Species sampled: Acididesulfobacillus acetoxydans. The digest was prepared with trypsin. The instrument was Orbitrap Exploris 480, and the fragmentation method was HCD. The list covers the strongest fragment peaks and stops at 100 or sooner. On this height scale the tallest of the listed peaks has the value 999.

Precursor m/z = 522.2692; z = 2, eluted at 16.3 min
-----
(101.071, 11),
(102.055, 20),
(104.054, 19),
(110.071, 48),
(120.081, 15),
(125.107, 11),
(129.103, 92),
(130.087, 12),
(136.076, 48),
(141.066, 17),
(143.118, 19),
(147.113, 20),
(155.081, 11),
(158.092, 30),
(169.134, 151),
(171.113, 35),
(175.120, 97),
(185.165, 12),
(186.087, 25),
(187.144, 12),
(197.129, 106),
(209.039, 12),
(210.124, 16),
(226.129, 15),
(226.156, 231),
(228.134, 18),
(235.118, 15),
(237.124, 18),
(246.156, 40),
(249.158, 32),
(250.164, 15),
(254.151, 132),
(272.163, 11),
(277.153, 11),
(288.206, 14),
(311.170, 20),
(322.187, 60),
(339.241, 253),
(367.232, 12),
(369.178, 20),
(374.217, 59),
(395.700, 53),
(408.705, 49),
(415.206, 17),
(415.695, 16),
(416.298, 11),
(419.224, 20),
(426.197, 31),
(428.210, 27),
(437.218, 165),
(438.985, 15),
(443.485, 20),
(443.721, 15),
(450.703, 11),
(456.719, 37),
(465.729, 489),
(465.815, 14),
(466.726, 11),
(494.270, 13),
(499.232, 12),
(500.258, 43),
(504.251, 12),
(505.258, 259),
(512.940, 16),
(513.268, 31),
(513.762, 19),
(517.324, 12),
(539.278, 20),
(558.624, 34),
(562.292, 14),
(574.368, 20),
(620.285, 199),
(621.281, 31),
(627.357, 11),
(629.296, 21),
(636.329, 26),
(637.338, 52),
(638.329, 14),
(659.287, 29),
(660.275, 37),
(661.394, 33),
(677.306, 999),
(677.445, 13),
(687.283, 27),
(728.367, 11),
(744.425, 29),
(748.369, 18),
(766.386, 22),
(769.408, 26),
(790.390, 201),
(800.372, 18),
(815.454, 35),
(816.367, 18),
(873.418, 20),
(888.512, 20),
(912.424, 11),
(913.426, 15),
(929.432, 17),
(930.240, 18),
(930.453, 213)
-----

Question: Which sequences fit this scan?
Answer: LGT[Dehydrated]LGDMQAR (90%)

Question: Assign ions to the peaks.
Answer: 175.120: y1 +R, 246.156: y2 +A, 374.217: y3 +Q, 505.258: y4 +M, 620.285: y5 +D, 677.306: y6 +G, 790.390: y7 +L, 395.700: y7++, 437.218: y8++ +T[Dehydrated], 930.453: y9 +G, 465.729: y9++, 171.113: b2 +LG, 254.151: b3 +T[Dehydrated], 367.232: b4 +L, 158.092: y1-NH3, 660.275: y6-NH3, 428.210: y8-H2O++, 913.426: y9-NH3, 456.719: y9-H2O++, 143.118: a2, 226.156: a3, 339.241: a4, 513.268: parent-H2O++, 513.762: parent-NH3++, 141.066: int GT[Dehydrated], 169.134: int T[Dehydrated]L-CO, 197.129: int T[Dehydrated]L, 311.170: int GT[Dehydrated]LG, 369.178: int T[Dehydrated]LGD, 101.071: imm Q, 104.054: imm M

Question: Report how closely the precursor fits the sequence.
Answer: Error +0.8 ppm vs. calculated m/z 522.2688.

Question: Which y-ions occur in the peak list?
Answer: y1, y2, y3, y4, y5, y6, y7, y8 and y9.

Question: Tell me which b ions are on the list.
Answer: b2, b3 and b4.